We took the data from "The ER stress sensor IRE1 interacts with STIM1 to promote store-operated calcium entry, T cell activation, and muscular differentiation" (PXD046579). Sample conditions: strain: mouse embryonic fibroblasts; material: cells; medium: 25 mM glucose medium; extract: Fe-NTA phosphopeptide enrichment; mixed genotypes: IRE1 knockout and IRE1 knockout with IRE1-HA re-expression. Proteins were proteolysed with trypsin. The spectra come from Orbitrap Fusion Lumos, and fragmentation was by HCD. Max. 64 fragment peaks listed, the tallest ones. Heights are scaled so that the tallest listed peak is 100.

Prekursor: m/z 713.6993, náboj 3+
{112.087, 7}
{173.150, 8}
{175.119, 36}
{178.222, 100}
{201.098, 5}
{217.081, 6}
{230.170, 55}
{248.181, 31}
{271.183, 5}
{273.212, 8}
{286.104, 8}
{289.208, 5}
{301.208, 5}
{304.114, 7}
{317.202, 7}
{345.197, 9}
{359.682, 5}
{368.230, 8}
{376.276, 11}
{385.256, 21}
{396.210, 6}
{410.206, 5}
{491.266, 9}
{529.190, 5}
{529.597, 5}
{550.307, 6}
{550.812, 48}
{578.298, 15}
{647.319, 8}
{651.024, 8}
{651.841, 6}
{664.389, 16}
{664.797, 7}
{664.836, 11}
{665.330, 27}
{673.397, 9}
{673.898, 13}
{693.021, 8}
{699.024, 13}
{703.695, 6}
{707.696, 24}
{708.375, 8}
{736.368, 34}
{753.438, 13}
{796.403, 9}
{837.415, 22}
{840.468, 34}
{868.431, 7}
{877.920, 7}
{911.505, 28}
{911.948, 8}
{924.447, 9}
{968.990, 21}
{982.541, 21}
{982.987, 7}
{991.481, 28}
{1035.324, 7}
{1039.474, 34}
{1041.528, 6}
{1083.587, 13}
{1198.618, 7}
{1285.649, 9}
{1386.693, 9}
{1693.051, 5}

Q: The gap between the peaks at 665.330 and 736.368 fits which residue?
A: The residue matching the gap of 71.038 is alanine (A), residue mass 71.037.

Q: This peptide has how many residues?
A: Residue count: 19.

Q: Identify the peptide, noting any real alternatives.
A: [TMT6plex]-SSSSSATSDTAASTQRPLR, probability 0.99

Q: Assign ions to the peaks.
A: 112.087 imm. R-NH3, 175.119 y1, 217.081 internal-DT, 230.170 intact tag, 271.183 y4++, 286.104 internal-TSD-H2O, 289.208 a1, 304.114 internal-TSD, 317.202 b1, 368.230 y3-NH3, 385.256 y3, 491.266 b3, 550.307 a4, 550.812 y10++, 578.298 b4, 647.319 b5-H2O, 651.841 y12++, 665.330 b5, 707.696 parent-H2O+++, 708.375 a6, 736.368 b6, 753.438 y6-NH3, 837.415 b7, 840.468 y7-NH3, 868.431 y17++, 877.920 b16++, 911.505 y8-NH3, 911.948 y18++, 924.447 b8, 982.541 y9-NH3, 982.987 b18++, 1039.474 b9, 1083.587 y10-NH3, 1198.618 y11-NH3, 1285.649 y12-NH3, 1386.693 y13-NH3

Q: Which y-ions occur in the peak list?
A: y1, y3, y4, y10, y12, y17 and y18.

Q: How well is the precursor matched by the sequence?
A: Theoretical m/z = 713.6995, thus error = -0.3 ppm.

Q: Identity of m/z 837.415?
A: What appears at m/z 837.415 is b7, namely the first 7 residues (SSSSSAT), charge 1+.

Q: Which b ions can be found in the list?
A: b1, b3, b4, b5, b6, b7, b8, b9, b16 and b18.